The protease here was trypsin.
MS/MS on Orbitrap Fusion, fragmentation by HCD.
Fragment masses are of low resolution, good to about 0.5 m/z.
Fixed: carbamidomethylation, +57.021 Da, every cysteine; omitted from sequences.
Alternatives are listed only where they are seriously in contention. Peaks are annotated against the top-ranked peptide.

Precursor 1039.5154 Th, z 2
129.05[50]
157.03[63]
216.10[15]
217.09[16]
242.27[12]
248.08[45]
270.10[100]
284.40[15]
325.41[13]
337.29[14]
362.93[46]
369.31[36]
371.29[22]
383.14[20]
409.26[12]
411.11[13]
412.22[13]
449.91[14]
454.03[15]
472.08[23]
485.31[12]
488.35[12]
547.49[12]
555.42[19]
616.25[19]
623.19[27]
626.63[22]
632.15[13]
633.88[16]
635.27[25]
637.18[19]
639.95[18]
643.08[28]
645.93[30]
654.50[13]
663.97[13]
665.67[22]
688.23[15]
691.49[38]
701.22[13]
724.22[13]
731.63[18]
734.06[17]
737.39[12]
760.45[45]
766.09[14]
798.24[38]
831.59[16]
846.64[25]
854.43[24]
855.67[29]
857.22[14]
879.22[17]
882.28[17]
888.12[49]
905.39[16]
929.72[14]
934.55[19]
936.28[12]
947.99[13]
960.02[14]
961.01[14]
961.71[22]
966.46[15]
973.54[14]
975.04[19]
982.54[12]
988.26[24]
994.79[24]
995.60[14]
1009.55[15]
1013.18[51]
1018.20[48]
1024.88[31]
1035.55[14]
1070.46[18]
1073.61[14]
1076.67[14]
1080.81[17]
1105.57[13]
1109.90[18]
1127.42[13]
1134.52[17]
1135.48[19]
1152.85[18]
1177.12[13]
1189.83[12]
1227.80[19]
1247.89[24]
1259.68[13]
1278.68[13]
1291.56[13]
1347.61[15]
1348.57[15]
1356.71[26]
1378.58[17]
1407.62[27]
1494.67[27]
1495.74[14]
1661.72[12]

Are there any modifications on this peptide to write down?
Yes, carbamylation on the N-terminus.

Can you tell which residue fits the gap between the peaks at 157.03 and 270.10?
The gap equals 113.07 and corresponds to leucine or isoleucine (L/I), which has a residue mass of 113.08.

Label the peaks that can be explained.
248.08 y2
362.93 y3
623.19 y5
760.45 y6
831.59 y7
1076.67 y9
1278.68 y11
639.95 y11^2
1407.62 y12
1494.67 y13
798.24 y14^2
961.71 y17^2
157.03 b1
270.10 b2
369.31 b3
129.05 a1
242.27 a2
1495.74 y13 isotope

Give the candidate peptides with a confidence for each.
[+43.0058]-ILVNTSETTNMAHFIDTK [90%]

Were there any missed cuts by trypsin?
There are none.